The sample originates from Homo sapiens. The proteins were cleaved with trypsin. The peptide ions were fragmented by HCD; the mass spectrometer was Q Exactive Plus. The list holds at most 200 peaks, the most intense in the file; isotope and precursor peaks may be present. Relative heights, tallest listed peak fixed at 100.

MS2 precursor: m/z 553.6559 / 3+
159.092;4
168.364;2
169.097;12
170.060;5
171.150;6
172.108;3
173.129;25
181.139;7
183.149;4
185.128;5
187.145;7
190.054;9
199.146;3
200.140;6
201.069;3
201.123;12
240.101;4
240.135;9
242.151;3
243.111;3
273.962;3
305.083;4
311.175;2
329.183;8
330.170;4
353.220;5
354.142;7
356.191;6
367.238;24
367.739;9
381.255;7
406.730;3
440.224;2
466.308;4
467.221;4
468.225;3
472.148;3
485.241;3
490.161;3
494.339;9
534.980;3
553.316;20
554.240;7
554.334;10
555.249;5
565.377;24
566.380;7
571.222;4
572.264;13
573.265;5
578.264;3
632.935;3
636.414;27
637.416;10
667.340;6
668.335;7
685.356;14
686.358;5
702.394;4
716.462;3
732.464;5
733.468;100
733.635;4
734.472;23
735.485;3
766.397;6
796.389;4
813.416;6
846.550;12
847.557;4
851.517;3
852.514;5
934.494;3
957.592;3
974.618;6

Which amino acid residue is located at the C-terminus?
It is arginine (R).

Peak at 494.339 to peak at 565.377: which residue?
For a gap of 71.038, the match is alanine (A), with residue mass 71.037.

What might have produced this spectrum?
SLEQNIQLPAALLSR[+6.0201]
Confidence: 0.99
Lower-ranked matches: n/a

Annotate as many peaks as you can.
169.097 = PA internal, 173.129 = a2, 181.139 = y1, 185.128 = AL internal, 201.123 = b2, 240.135 = PAA internal, 242.151 = IQ internal, 243.111 = QN internal, 330.170 = b3, 353.220 = LPAA internal, 356.191 = QNI internal, 367.238 = y7(2+), 367.739 = y7(2+) isotope, 381.255 = y3, 494.339 = y4, 565.377 = y5, 566.380 = y5 isotope, 572.264 = b5, 573.265 = b5 isotope, 636.414 = y6, 637.416 = y6 isotope, 667.340 = b6-H2O, 685.356 = b6, 686.358 = b6 isotope, 733.468 = y7, 734.472 = y7 isotope, 796.389 = b7-NH3, 813.416 = b7, 846.550 = y8, 847.557 = y8 isotope, 957.592 = y9-NH3, 974.618 = y9

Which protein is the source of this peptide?
DNA replication licensing factor MCM7 (MCM7, P33993), residues 500 to 514.

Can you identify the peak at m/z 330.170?
The signal at m/z 330.170 is annotated b3: the first 3 residues (SLE), charge 1+.

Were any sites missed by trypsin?
Missed sites: 0.